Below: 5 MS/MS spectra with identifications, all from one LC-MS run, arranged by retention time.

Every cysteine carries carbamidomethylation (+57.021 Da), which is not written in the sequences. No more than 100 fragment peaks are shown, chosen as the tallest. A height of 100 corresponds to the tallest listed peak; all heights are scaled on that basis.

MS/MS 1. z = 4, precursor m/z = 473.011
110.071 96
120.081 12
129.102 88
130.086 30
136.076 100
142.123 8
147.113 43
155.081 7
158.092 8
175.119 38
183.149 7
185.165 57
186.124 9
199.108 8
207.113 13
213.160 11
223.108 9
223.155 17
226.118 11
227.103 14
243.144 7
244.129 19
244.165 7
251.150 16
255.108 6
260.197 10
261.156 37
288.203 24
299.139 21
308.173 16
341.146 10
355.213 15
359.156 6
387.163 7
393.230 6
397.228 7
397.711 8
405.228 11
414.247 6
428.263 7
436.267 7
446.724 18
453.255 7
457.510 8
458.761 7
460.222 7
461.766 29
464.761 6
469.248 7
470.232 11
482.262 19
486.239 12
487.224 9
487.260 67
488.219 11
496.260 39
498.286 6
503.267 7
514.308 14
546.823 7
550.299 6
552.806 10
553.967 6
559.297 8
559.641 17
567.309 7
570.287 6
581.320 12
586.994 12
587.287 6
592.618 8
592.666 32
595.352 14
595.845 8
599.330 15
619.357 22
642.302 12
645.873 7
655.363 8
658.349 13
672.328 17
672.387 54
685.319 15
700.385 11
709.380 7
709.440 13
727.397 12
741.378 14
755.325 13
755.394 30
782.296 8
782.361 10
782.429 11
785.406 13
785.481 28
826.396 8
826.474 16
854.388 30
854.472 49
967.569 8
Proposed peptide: LVDRDTPGLHIGKPENK [99%]
Modified residues: none
Cleavages seen: 8 of 16
Source protein: Short/branched chain specific acyl-CoA dehydrogenase, mitochondrial (ACADSB, P45954)
Stretches of unproven order: L1-V2, D3-R4, D5-T6, P7-H10, I11-G12, P14-E15
Fragment ions: 110.07 imm(H) | 129.10 y1-H2O | 130.09 y1-NH3 | 147.11 y1 | 185.17 a2 | 213.16 b2 | 243.14 y2-H2O | 244.13 y4++ | 261.16 y2 | 308.17 y5++ | 341.15 PEN internal | 387.16 DRD internal | 393.23 y7++ | 397.23 y11+++ | 405.23 PGLH internal | 436.27 HIGK internal | 469.25 y13+++ | 470.23 RDTP internal

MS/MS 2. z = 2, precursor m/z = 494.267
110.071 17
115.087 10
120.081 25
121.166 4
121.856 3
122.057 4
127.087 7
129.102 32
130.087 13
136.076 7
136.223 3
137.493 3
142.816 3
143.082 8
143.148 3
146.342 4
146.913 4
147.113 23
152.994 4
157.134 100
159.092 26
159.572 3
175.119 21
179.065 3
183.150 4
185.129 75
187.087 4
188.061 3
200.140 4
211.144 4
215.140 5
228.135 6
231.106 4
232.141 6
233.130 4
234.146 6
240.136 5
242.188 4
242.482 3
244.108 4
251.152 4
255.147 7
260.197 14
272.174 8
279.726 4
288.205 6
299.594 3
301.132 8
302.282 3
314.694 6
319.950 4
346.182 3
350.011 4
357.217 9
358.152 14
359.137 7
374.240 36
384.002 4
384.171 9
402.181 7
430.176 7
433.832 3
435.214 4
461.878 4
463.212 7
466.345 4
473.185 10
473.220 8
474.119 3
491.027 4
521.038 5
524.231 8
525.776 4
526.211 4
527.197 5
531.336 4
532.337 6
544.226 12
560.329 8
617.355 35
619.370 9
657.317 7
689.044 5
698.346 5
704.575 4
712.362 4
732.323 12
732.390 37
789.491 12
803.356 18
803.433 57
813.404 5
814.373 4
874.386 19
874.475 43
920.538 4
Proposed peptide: LAAN[Deamidated]GWNLK [99%]
Modified residues: deamidation on N4
Cleavages seen: 5 of 8
Stretches of unproven order: L1-A2, A3-G5
Fragment ions: 129.10 y1-H2O | 130.09 y1-NH3 | 147.11 y1 | 157.13 a2 | 159.09 imm(W) | 185.13 b2 | 242.19 y2-H2O | 260.20 y2 | 357.22 y3-NH3 | 358.15 GWN internal | 359.14 N[Deamidated]GW internal | 374.24 y3 | 430.18 AN[Deamidated]GW internal | 560.33 y4

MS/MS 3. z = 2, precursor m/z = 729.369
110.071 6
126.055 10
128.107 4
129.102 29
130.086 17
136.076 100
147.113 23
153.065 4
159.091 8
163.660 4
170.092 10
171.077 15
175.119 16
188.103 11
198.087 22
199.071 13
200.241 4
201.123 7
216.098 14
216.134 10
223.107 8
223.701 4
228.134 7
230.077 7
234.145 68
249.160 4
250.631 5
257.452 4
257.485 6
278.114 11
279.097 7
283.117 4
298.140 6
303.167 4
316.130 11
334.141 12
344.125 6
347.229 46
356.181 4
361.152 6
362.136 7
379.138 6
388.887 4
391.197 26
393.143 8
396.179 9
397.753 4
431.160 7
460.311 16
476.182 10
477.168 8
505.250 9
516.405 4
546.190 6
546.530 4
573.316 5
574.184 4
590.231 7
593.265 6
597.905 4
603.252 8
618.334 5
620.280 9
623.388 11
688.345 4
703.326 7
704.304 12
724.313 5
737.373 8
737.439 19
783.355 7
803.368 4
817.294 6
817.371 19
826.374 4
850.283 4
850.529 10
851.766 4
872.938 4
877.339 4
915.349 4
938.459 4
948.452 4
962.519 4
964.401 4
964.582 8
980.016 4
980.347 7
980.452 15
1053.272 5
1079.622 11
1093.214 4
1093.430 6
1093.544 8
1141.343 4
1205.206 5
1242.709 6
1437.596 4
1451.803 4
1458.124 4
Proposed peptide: QSYDNLNYILSK [99%]
Modified residues: none
Cleavages seen: 5 of 11
Source protein: 3 beta-hydroxysteroid dehydrogenase/Delta 5-->4-isomerase type 2 (HSD3B2, P26439)
Stretches of unproven order: Q1-S2, Y3-Y8
Fragment ions: 129.10 y1-H2O | 130.09 y1-NH3 | 136.08 imm(Y) | 147.11 y1 | 188.10 a2 | 198.09 b2-H2O | 199.07 b2-NH3 | 216.10 b2 | 216.13 y2-H2O | 234.15 y2 | 347.23 y3 | 361.15 b3-H2O | 362.14 b3-NH3 | 391.20 LNY internal | 393.14 YDN internal | 460.31 y4 | 476.18 b4-H2O

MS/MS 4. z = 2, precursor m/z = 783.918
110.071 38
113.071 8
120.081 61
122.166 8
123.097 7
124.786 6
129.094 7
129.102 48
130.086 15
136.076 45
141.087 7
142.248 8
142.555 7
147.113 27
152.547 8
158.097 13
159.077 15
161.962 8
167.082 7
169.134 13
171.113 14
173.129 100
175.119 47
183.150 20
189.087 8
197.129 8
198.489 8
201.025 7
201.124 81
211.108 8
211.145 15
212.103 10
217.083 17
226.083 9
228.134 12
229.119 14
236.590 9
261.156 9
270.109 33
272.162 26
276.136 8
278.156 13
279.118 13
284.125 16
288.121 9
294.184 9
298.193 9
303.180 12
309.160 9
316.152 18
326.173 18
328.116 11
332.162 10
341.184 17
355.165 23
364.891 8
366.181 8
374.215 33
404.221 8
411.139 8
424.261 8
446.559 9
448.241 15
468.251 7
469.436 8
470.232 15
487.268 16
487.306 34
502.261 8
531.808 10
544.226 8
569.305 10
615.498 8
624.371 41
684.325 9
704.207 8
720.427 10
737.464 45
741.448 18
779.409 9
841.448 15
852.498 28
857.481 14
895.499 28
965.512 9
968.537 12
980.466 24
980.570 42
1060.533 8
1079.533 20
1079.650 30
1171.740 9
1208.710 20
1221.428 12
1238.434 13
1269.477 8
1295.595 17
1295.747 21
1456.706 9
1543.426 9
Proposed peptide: SLASEVQDLHLAQR [90%]
Modified residues: none
Cleavages seen: 6 of 13
Source protein: Membrane-bound acylglycerophosphatidylinositol O-acyltransferase MBOAT7 (MBOAT7, Q96N66)
Stretches of unproven order: S1-L2, S4-H10
Fragment ions: 110.07 imm(H) | 173.13 a2 | 175.12 y1 | 201.12 b2 | 270.11 ASE-H2O internal | 272.16 b3 | 288.12 ASE internal | 303.18 y2 | 316.15 SEV internal | 341.18 b4-H2O | 366.18 DLH internal | 374.22 y3 | 470.23 b5-H2O | 487.31 y4 | 720.43 y6-NH3

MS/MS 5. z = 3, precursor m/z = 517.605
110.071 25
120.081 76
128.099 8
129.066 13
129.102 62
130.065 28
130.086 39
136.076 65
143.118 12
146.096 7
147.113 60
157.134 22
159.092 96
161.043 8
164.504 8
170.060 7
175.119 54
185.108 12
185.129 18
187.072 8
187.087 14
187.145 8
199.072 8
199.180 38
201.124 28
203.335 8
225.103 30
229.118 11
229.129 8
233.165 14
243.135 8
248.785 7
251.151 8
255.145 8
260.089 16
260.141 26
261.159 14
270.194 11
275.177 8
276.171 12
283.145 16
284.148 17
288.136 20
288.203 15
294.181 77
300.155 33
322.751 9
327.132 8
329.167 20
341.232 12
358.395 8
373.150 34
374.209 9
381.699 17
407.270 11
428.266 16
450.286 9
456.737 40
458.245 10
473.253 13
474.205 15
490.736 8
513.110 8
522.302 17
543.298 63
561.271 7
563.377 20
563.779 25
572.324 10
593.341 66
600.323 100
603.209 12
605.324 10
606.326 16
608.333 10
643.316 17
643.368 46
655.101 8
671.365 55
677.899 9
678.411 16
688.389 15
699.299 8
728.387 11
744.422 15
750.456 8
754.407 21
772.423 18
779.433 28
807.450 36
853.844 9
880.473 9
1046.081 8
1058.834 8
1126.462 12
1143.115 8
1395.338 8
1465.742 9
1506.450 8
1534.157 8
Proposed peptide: RLASDGATWADIFK [99%]
Modified residues: none
Cleavages seen: 11 of 13
Source protein: Putative phospholipase B-like 2 (PLBD2, Q8NHP8)
Stretches of unproven order: R1-L2, T8-W9
Fragment ions: 120.08 imm(F) | 129.10 y1-H2O | 130.09 y1-NH3 | 147.11 y1 | 159.09 imm(W) | 260.09 SDG internal | 270.19 b2 | 276.17 y2-H2O | 294.18 y2 | 341.23 b3 | 381.70 y6-NH3++ | 407.27 y3 | 428.27 b4 | 474.21 TWAD internal | 522.30 y4 | 543.30 b5 | 563.78 b11-H2O++ | 572.32 a6 | 593.34 y5 | 600.32 b6 | 671.37 b7 | 880.47 y7

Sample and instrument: Sample organism: Homo sapiens. Conditions of this sample: clinical group: histologically normal; time: adult; material: adrenal gland; extract: SDS-PAGE gel protein fractionation; method: gel fractionation, LTQ Orbitrap Elite; fraction: 16. Fragment ions were generated by HCD.